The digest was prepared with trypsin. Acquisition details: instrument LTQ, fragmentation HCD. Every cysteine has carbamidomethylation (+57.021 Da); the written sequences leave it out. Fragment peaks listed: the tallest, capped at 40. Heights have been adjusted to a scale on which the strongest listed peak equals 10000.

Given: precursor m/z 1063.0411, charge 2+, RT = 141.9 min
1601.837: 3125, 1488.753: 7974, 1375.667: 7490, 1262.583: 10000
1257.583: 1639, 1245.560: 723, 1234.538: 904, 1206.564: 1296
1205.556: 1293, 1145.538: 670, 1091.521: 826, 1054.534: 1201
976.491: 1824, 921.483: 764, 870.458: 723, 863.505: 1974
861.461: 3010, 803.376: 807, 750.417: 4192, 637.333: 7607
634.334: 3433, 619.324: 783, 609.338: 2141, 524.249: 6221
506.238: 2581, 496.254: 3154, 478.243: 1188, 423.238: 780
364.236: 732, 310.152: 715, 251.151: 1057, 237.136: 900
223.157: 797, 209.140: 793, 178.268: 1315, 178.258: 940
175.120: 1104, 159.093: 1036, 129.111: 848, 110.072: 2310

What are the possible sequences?
VDATHIIIGNDN[Deamidated]NLPFSAGR (98%)

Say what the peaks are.
y12 = 1262.583, y14 = 1488.753, b6 = 637.333, y13 = 1375.667, b5 = 524.249, b7 = 750.417, y6 = 634.334, a5 = 496.254, y15 = 1601.837, y8 = 861.461, b5-H2O = 506.238, immonium H = 110.072, a6 = 609.338, b8 = 863.505, y9 = 976.491, y11 isotope = 1206.564, y11 = 1205.556, parent-NH3²⁺ = 1054.534, y1 = 175.120, internal-HI = 251.151, y10 = 1091.521, internal-HI-CO = 223.157, b6-H2O = 619.324, internal-ATHI = 423.238, internal-HII = 364.236, y12-NH3 = 1245.560, internal-ATH = 310.152

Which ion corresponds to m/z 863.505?
The m/z 863.505 peak is b8, meaning the first 8 residues (VDATHIII), charge 1+.

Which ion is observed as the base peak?
Ion y12 is the peak at m/z 1262.583: the last 12 residues (GNDNNLPFSAGR), charge 1+.

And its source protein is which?
Hypothetical conserved protein (RHE_CH01493, Q2KA40), residues 411 to 430.